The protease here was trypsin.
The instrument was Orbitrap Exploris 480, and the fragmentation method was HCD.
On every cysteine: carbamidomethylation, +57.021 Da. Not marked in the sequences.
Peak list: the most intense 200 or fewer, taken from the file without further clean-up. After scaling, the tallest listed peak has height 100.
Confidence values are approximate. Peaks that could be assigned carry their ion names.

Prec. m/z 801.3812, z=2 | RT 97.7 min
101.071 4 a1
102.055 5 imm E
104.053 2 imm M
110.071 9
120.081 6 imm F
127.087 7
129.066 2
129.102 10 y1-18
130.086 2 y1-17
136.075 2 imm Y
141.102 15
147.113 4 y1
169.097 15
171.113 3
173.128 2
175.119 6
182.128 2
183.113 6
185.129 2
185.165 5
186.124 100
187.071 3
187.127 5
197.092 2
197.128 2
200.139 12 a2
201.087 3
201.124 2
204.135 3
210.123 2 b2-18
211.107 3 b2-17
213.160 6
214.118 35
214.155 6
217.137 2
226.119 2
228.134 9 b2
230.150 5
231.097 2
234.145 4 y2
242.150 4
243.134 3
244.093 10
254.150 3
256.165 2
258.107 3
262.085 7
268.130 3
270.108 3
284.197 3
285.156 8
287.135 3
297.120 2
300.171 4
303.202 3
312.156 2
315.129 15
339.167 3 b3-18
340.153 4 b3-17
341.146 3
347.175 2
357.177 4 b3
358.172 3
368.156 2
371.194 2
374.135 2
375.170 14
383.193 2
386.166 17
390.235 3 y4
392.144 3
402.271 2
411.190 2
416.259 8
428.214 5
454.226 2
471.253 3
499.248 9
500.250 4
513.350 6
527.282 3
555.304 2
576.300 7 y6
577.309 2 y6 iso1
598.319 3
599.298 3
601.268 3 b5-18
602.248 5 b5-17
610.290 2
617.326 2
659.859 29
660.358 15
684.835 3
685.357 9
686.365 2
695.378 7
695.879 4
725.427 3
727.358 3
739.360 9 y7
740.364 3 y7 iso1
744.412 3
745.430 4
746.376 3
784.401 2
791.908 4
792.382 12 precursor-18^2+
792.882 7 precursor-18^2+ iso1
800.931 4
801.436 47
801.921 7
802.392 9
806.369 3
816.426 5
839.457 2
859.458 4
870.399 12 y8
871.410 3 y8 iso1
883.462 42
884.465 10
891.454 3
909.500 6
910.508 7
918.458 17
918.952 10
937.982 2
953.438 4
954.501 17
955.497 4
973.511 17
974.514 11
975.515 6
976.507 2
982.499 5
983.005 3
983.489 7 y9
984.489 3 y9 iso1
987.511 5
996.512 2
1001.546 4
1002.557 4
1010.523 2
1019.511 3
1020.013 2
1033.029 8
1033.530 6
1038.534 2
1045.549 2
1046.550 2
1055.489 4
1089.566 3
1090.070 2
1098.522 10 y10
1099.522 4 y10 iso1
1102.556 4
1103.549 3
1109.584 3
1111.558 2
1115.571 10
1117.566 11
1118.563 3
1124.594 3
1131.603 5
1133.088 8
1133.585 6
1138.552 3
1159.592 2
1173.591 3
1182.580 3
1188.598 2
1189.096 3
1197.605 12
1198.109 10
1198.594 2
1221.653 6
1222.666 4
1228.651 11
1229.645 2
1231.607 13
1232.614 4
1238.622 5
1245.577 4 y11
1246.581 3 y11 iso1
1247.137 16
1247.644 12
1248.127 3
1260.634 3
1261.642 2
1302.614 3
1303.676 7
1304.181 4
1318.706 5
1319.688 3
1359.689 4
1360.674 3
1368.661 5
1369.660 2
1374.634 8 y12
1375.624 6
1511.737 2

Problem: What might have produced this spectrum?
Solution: QVEFDIMYGEGVSK
Match confidence: firm, 99%
Probable second peptide in the scan: NVAGDAAIVESITKPGAEIHNYAPTPGDIQR, charge 4, m/z 801.91; its peaks: y1 175.119, b2 214.118, b3 285.156, y3 416.259, y8 883.462, y9 954.501, y10 1117.566, y11 1231.607, y12 1368.661